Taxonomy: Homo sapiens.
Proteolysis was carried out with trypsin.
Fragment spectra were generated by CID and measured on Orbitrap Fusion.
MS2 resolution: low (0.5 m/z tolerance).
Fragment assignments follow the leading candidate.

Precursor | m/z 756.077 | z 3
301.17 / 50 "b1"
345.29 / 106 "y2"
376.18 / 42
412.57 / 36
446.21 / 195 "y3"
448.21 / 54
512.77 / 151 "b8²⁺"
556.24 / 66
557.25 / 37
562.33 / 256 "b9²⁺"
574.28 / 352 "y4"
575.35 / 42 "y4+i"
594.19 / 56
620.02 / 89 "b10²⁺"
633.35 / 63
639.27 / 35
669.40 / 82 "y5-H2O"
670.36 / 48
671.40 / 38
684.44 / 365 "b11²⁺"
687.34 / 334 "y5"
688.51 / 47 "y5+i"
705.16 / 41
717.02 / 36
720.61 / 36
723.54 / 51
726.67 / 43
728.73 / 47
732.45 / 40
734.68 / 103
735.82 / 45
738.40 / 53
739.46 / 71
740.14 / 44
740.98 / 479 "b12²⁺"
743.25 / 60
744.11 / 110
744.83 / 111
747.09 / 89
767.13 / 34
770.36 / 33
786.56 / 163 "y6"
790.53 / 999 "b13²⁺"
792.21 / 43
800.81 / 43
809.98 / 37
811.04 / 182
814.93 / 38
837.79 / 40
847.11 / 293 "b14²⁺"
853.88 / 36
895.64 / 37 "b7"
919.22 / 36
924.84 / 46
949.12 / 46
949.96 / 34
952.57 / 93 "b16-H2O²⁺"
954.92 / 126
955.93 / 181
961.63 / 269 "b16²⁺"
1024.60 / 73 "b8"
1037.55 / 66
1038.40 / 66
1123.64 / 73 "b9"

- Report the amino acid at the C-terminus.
  The residue is arginine (R).

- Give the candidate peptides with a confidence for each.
  1. (tmt)-APPVDDAEVDELVLQTK(ac)R (prob. 99%)